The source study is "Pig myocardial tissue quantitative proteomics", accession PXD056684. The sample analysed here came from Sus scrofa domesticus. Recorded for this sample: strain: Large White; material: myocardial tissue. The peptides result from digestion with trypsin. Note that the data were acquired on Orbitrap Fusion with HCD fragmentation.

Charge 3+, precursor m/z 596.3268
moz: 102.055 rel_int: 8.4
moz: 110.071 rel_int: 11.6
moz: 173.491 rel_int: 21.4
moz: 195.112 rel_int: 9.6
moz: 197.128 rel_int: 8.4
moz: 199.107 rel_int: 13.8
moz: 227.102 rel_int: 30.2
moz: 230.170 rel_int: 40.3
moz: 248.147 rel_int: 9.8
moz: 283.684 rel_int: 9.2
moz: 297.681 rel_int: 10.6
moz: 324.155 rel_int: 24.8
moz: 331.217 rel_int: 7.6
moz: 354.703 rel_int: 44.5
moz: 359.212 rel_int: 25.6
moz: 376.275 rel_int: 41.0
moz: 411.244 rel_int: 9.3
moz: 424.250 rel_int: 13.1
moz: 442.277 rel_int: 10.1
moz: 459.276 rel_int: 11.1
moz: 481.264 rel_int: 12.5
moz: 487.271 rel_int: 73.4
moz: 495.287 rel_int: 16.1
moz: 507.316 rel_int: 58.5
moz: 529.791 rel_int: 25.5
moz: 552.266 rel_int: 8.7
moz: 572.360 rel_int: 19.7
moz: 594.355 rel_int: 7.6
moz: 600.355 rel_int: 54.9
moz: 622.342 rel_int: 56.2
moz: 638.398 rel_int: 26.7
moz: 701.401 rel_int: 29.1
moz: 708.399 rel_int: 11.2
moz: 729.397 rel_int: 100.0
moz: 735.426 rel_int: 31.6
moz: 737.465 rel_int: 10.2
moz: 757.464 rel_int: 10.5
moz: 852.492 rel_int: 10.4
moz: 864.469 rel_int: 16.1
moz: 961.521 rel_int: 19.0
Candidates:
  [TMT6plex]-EQLEPPEIDMK[TMT6plex] (confidence 0.99)
Chemical formula: C73[13C]8H133N15[15N]2O25S
Precursor mass error: -0.1 ppm
Intensity explained: 75%
Backbone bonds with an ion: 10 of 10
Neutral mass: 1785.959 Da
Stretches of unproven order: none
Peaks accounted for: b4 at 729.397, b2 at 487.271, y2 at 507.316, y3 at 622.342, b3 at 600.355, y1 at 376.275, cleaved tag at 230.170, y4 at 735.426, int EP at 227.102, a4 at 701.401, b1 at 359.212, y7^2 at 529.791, int EPP at 324.155, a3 at 572.360, y6 at 961.521, y5 at 864.469, int EP-CO at 199.107, y6^2 at 481.264, a2 at 459.276, int PP at 195.112, int PPEID at 552.266, imm(E) at 102.055, a1 at 331.217